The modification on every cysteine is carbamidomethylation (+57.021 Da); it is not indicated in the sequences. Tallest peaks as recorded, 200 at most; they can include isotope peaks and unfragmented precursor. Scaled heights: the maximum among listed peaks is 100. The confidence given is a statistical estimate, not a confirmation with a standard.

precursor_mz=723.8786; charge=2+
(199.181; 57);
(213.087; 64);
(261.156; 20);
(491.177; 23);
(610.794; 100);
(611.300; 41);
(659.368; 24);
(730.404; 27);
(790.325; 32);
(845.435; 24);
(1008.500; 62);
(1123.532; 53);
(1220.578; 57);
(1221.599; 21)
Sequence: LLPDYDALDVANK
Confidence: 0.99
Modifications: none
Calculated monoisotopic mass: 1445.7402 Da
Mass error: +1.7 ppm
Bonds covered: 7 of 12
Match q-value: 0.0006
Neutral mass: 1445.743 Da
Order not fixed by the main ion series: L8-A11, N12-K13
Fragment assignments:
m/z 199.181: a2
m/z 213.087: internal-PD
m/z 261.156: y2
m/z 491.177: internal-PDYD
m/z 610.794: y11^2
m/z 611.300: y11^2 M+1
m/z 659.368: y6
m/z 730.404: y7
m/z 845.435: y8
m/z 1008.500: y9
m/z 1123.532: y10
m/z 1220.578: y11

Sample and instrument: Species listed for the study: Ramazzottius varieornatus and Hypsibius exemplaris. Experimental condition: material: storage cells; treatment: starved 48 h. The digest was prepared with trypsin. Instrument and fragmentation method: Orbitrap Exploris 480, HCD.